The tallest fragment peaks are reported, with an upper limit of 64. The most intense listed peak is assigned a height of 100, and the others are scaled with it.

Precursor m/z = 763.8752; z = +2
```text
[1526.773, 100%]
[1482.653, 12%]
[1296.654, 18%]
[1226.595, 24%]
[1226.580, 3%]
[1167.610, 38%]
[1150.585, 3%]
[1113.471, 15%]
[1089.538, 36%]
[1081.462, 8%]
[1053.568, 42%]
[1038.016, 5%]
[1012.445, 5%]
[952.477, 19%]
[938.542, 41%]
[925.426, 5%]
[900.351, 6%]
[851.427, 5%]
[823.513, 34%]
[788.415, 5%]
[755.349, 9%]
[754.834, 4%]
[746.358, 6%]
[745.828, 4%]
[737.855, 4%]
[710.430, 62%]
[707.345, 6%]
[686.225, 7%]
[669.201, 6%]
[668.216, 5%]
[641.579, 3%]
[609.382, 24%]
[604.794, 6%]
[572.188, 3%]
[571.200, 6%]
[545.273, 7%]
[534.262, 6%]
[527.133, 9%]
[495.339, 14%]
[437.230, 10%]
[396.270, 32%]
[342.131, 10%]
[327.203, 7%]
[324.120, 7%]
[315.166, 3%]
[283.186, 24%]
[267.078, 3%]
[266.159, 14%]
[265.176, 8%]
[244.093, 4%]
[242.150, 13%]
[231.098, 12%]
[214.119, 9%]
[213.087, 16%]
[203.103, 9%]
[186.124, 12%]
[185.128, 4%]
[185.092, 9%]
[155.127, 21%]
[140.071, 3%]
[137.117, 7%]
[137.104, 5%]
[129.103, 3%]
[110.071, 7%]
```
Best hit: ETENDDLTNVIQK[Label:13C(6)15N(2)] (99%)
Error: +0.5 ppm
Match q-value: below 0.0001
Protein: Importin-7 (IPO7, O95373)
Protein positions: 552-564
Protein's organism: Homo sapiens
Fragment ions:
```text
[1526.773, 100%] <unknown>
[1482.653, 12%] <unknown>
[1296.654, 18%] <y11>
[1226.595, 24%] <unknown>
[1226.580, 3%] <unknown>
[1167.610, 38%] <y10>
[1150.585, 3%] <y10-NH3>
[1113.471, 15%] <b10-H2O>
[1089.538, 36%] <unknown>
[1081.462, 8%] <unknown>
[1053.568, 42%] <y9>
[1038.016, 5%] <unknown>
[1012.445, 5%] <unknown>
[952.477, 19%] <unknown>
[938.542, 41%] <y8>
[925.426, 5%] <unknown>
[900.351, 6%] <b8-H2O>
[851.427, 5%] <unknown>
[823.513, 34%] <y7>
[788.415, 5%] <unknown>
[755.349, 9%] <unknown>
[754.834, 4%] <unknown>
[746.358, 6%] <unknown>
[745.828, 4%] <unknown>
[737.855, 4%] <unknown>
[710.430, 62%] <y6>
[707.345, 6%] <unknown>
[686.225, 7%] <b6-H2O>
[669.201, 6%] <unknown>
[668.216, 5%] <unknown>
[641.579, 3%] <unknown>
[609.382, 24%] <y5>
[604.794, 6%] <unknown>
[572.188, 3%] <b5-NH3>
[571.200, 6%] <b5-H2O>
[545.273, 7%] <unknown>
[534.262, 6%] <unknown>
[527.133, 9%] <unknown>
[495.339, 14%] <y4>
[437.230, 10%] <unknown>
[396.270, 32%] <y3>
[342.131, 10%] <b3-H2O>
[327.203, 7%] <int. NVI>
[324.120, 7%] <unknown>
[315.166, 3%] <int. TNV>
[283.186, 24%] <y2>
[267.078, 3%] <unknown>
[266.159, 14%] <y2-NH3>
[265.176, 8%] <y2-H2O>
[244.093, 4%] <int. EN>
[242.150, 13%] <int. IQ>
[231.098, 12%] <b2>
[214.119, 9%] <int. NV>
[213.087, 16%] <b2-H2O>
[203.103, 9%] <a2>
[186.124, 12%] <int. NV-CO>
[185.128, 4%] <unknown>
[185.092, 9%] <unknown>
[155.127, 21%] <y1>
[140.071, 3%] <unknown>
[137.117, 7%] <y1-H2O>
[137.104, 5%] <unknown>
[129.103, 3%] <unknown>
[110.071, 7%] <unknown>
```

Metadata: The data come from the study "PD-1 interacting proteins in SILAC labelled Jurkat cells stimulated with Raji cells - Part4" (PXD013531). organism=Homo sapiens. Experimental condition: strain: Jurkat T cells with heavy-labelled Raji B cells; material: PD-1-OST affinity-purified complexes from cell lysate; extract: Strep-Tactin affinity purification. The protease used was trypsin. The peptides were measured on Orbitrap Fusion Lumos. Note that fragments of known charge are reported as if singly charged.